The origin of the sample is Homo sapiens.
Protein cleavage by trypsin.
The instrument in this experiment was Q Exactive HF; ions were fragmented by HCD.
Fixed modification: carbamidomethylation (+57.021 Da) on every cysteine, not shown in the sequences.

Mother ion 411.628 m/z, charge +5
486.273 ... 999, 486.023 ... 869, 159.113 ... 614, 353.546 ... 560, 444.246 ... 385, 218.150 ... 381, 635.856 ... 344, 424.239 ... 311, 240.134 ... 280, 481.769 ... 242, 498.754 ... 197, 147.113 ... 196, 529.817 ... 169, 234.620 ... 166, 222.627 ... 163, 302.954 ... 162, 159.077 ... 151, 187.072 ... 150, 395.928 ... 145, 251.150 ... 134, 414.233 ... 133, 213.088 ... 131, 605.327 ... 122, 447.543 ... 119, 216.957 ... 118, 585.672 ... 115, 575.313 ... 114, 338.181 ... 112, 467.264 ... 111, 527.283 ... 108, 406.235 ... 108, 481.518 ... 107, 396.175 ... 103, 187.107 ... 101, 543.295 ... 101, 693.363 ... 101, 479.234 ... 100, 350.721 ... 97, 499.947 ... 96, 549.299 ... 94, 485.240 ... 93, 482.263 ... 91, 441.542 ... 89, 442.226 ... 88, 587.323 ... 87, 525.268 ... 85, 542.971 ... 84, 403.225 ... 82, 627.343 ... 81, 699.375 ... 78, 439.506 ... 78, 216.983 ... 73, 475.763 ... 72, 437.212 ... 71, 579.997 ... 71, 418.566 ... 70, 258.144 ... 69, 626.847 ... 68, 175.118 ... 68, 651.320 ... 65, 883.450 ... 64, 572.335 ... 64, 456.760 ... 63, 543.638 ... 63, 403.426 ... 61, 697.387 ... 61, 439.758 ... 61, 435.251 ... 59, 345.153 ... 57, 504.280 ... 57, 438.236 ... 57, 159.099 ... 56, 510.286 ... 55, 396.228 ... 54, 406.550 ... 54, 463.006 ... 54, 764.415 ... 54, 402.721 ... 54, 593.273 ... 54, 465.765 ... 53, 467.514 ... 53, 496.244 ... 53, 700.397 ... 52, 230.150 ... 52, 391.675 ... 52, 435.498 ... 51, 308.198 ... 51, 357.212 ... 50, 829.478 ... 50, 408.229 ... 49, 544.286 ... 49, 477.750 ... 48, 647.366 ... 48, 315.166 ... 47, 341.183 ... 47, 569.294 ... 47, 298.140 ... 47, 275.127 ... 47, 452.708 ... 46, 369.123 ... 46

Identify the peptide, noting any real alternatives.
(ac)-AGEKVEKPDTKEKKPEAK
Confidence: fairly high, 90%
Could also be: AGEK(ac)VEKPDTKEKKPEAK [very low, 10%]

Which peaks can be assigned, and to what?
* 147.11 = y1
* 218.15 = y2
* 222.63 = y4^2
* 298.14 = internal-PEA
* 315.17 = internal-GEK
* 341.18 = internal-KPD
* 350.72 = y6^2
* 353.55 = y9^3
* 357.21 = internal-EKV
* 406.24 = y7-H2O^2
* 414.23 = internal-GEKV
* 424.24 = y11^3
* 444.25 = y4
* 498.75 = b9^2
* 527.28 = b5
* 529.82 = y9^2
* 542.97 = y14^3
* 572.34 = y5
* 585.67 = y15^3
* 587.32 = y10^2
* 626.85 = y11-H2O^2
* 627.34 = y11-NH3^2
* 635.86 = y11^2
* 829.48 = y7

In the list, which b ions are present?
b5 and b9.

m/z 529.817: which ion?
The identity of the m/z 529.817 peak is y9^2: the last 9 residues (TKEKKPEAK), charge 2+.

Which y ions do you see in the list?
y1, y2, y4, y5, y6, y7, y9, y10, y11, y14 and y15.